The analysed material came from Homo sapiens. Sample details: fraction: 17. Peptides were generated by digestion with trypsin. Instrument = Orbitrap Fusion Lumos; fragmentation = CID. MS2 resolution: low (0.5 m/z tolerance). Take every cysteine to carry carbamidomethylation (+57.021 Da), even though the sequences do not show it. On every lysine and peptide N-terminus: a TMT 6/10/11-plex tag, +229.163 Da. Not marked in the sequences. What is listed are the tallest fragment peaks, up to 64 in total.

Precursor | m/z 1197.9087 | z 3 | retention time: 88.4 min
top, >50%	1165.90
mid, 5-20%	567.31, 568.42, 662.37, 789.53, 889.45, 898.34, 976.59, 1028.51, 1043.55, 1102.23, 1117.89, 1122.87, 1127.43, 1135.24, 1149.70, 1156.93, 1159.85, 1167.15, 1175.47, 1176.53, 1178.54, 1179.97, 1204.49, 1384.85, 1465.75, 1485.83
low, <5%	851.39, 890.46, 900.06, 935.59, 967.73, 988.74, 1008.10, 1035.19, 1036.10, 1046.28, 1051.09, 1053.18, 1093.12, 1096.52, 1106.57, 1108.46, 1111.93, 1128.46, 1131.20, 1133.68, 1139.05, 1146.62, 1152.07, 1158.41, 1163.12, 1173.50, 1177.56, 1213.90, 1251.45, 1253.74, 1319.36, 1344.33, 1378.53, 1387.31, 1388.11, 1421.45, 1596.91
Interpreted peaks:
y_6	662.37
y_8 +NI	889.45
y_14	1485.83
y_18++	935.59
b_6	976.59
b_8 +SI	1176.53
b_26++	1465.75
y_8 isotope	890.46
b_8 isotope	1177.56
Best match: SENCQQSINSSNSGPSSLPALSEVNIGNSQTR
Match probability: 90%
Mods: only the fixed ones
Calculated mass: 3590.7070 Da
Matched intensity: 15%
Backbone bonds with an ion: 6 of 31
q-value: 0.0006
Species: Homo sapiens